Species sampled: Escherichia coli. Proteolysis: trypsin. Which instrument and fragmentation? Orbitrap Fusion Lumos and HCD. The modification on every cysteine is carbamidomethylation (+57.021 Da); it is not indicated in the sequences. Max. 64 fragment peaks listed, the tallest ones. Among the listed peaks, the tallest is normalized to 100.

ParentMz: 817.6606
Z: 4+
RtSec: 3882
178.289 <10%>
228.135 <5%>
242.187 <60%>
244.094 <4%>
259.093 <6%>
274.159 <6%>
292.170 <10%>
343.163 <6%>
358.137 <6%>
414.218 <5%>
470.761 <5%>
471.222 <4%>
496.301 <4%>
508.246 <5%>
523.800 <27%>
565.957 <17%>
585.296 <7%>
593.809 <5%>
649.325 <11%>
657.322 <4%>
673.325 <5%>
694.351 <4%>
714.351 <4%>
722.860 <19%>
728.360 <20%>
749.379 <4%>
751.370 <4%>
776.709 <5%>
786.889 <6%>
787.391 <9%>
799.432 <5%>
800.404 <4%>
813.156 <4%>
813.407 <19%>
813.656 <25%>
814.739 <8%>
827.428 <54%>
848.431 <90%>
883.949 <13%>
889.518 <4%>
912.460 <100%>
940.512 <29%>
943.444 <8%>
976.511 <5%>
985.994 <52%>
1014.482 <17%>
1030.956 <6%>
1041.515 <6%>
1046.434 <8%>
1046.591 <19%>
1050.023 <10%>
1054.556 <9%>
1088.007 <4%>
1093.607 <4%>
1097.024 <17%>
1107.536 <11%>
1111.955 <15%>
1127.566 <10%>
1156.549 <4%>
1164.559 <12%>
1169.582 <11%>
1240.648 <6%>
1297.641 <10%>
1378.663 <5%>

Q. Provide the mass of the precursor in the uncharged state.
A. The value is 3266.613 Da, the product of (m/z − 1.00728) and 4.

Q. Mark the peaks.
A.
496.301 y4
943.444 y8
1014.482 y9 +A
1127.566 y10 +L
1240.648 y11 +L
749.379 y14++ +GAE
848.431 y16++ +PT
565.957 y16+++
883.949 y17++ +A
912.460 y18++ +G
985.994 y19++ +F
1050.023 y20++ +Q
1107.536 y21++ +D
1164.559 y22++ +N
776.709 y22+++
657.322 b5
728.360 b6 +A
827.428 b7 +V
414.218 b7++
940.512 b8 +I
470.761 b8++
1054.556 b9 +N
1169.582 b10 +D
585.296 b10++
1297.641 b11 +Q
649.325 b11++
722.860 b12++ +F
751.370 b13++ +G
786.889 b14++ +A
1041.515 y20-NH3++
714.351 b12-NH3++
799.432 a7
813.156 prec-H2O++++
813.407 prec-NH3++++
228.135 int IN
244.094 int DQ
259.093 int EE
343.163 int IND
358.137 int NDQ
471.222 int INDQ
787.391 b14++ isotope
813.656 prec-NH3++++ isotope

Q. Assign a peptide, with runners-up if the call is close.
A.
1) EREELAVINDQFGAPTGAELLADCTAHAIR: very strong

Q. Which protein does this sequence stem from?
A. dTDP-4-dehydrorhamnose reductase (rfbD, P37760), residues 172 to 201.

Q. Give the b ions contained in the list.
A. b5, b6, b7, b8, b9, b10, b11, b12, b13 and b14.